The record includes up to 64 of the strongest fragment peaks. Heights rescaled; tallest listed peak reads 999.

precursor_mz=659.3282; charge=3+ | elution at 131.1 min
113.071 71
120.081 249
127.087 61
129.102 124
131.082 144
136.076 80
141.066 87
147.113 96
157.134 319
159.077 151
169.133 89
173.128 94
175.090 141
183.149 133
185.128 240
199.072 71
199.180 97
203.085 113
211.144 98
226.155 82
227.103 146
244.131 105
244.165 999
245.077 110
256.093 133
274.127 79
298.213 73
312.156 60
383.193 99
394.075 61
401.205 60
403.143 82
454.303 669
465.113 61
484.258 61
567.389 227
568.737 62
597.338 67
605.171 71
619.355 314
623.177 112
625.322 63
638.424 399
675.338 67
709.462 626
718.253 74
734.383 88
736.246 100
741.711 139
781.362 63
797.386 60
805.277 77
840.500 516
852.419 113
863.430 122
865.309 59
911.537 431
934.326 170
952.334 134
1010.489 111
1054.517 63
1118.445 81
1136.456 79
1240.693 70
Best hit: GTDEC[Methylthio]AIESIAMAAIPIPK
How sure: 0.99
Alternatives: none close
PTMs: methylthio (MMTS) blocking on C5
Formula: C84H142N20O28S3
Monoisotopic mass: 1974.9465 Da
Backbone bonds with an ion: 14 of 18
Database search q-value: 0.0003
Protein: Dipeptidyl peptidase 1 (Ctsc, P80067)
Protein positions: 443-461
Observed mass: 1974.963 Da
Stretches of unproven order: G1-T2, D3-E4, C5-A6, P16-I17
Fragment annotation: 129.102 is y(1)-H2O, 131.082 is a(2), 141.066 is b(2)-H2O, 147.113 is y(1), 157.134 is internal AI-CO, 159.077 is b(2), 175.090 is internal AM-CO, 183.149 is internal IP-CO, 185.128 is internal AI, 203.085 is internal AM, 211.144 is internal IP, 226.155 is y(2)-H2O, 244.165 is y(2), 245.077 is internal DE, 256.093 is b(3)-H2O, 394.075 is internal DEC[Methylthio], 401.205 is internal AIES, 403.143 is b(4), 454.303 is y(4), 465.113 is internal DEC[Methylthio]A, 567.389 is y(5), 605.171 is b(6)-H2O, 623.177 is b(6), 638.424 is y(6), 709.462 is y(7), 718.253 is b(7)-H2O, 840.500 is y(8), 865.309 is b(8), 911.537 is y(9), 934.326 is b(9)-H2O, 952.334 is b(9), 1118.445 is b(11)-H2O, 1136.456 is b(11), 1240.693 is y(12)

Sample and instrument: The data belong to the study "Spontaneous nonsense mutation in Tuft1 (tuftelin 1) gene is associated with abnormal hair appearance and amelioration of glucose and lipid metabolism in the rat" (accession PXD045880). Source organism: Rattus norvegicus. Recorded for this sample: strain: BXH6 recombinant inbred; material: liver; genotype: wild type. Protease for the digest: trypsin. Acquisition: HCD on Orbitrap Exploris 480.